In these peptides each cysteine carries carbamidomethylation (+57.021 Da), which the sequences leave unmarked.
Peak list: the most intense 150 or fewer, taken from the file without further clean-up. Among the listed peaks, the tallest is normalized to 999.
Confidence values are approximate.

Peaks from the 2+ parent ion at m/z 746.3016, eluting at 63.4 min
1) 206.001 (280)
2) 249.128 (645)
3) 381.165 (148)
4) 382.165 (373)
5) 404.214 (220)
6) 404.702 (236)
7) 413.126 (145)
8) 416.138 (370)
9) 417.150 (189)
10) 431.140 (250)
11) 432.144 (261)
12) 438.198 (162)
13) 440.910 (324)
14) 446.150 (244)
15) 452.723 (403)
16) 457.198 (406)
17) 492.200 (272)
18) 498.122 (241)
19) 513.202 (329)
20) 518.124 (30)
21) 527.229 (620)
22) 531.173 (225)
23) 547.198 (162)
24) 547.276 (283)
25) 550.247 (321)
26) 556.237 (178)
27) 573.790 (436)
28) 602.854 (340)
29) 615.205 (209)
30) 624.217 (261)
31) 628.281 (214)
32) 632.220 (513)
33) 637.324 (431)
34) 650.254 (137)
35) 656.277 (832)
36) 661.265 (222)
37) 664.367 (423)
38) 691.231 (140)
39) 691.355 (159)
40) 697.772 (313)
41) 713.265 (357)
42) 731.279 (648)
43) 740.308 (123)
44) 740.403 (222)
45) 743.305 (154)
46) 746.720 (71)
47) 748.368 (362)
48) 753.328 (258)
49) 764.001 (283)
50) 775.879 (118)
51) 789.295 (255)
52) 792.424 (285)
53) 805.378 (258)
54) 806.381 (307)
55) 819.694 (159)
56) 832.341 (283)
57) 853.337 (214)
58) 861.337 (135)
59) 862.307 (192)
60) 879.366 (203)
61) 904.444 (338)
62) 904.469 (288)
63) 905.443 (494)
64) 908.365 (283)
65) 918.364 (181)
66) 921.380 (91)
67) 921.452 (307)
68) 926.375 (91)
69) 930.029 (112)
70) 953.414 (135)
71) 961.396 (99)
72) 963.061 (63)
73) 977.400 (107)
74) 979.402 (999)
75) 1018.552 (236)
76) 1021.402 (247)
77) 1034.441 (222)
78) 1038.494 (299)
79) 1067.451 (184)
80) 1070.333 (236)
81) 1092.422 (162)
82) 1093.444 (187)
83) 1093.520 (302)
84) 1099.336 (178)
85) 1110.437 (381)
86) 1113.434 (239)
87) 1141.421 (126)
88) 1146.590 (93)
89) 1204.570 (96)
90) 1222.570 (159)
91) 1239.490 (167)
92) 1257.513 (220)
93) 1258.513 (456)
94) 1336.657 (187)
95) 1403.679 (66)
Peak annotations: y3 = 382.165, y4 = 513.202, b5 = 416.138, b6 = 531.173, b7 = 632.220, b8 = 731.279, b9 = 832.341, b10 = 979.402, b11 = 1110.437, b12 = 1257.513, y6-H2O = 743.305, b8-H2O = 713.265, b10-H2O = 961.396, b11-H2O = 1092.422, b12-H2O = 1239.490
Peptide call: ADDGGDTVTFMFES
Assignment confidence: near certain, 99%
Calculated monoisotopic mass: 1490.5871 Da
Error: +1.0 ppm
Backbone bonds with an ion: 8 of 13
From protein: Proliferating cellular nuclear antigen 1 (PCNA, Q9M7Q7)
Protein positions: 92-105
Precursor neutral mass: 1490.589 Da
Specificity: one end was not made by the enzyme
Order not fixed by the main ion series: A1-G5, E13-S14

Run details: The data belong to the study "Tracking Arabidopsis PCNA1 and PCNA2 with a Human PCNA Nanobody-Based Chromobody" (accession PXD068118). The specimen is from Arabidopsis thaliana. Sample details: material: flower buds; genotype: pPCNA1-PCNA1-TagRFP expressing; treatment: pull-down with RFP-Trap; extract: formaldehyde cross-linked RFP-Trap immunoprecipitate. Enzyme used for proteolysis: trypsin. The mass spectrometer used for acquisition was timsTOF Pro 2.